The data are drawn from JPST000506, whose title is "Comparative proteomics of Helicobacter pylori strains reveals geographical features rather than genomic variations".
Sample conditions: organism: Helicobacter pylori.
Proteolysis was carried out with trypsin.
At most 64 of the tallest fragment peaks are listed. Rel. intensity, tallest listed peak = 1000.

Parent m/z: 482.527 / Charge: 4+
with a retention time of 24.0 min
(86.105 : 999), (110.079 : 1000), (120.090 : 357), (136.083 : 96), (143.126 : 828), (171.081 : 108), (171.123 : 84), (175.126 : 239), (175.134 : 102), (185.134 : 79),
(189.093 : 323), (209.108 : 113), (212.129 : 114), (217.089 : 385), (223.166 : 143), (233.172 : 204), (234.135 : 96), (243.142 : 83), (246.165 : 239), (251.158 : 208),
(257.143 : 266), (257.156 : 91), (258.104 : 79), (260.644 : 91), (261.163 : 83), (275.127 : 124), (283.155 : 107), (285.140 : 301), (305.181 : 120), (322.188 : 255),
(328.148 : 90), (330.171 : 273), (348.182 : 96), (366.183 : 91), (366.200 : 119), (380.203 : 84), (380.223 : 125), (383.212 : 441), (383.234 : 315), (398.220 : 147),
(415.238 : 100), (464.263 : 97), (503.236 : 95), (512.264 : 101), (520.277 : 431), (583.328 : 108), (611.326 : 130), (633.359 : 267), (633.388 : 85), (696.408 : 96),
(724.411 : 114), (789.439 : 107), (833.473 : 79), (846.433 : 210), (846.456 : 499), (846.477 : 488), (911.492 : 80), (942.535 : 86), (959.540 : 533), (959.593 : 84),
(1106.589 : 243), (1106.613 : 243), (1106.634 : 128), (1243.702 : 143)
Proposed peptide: GLSELALHFLGGVLHHAR
Match confidence: confident, 99%
Lower-ranked matches: none
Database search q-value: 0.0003
Protein: Glutamine synthetase (glnA, A0A7K1P171)
Location: 299-316
Organism: Helicobacter pylori
Order not fixed by the main ion series: G1-L7, G12-V13
Peak assignments: 175.126 y1 +R, 246.165 y2 +A, 383.212 y3 +H, 520.277 y4 +H, 260.644 y4^2, 633.359 y5 +L, 789.439 y7 +GV, 846.477 y8 +G, 959.540 y9 +L, 1106.613 y10 +F, 1243.702 y11 +H, 415.238 y11^3, 366.183 y3-17, 503.236 y4-17, 942.535 y9-17, 322.188 internal ALH, 330.171 internal LSE, 398.220 internal LHF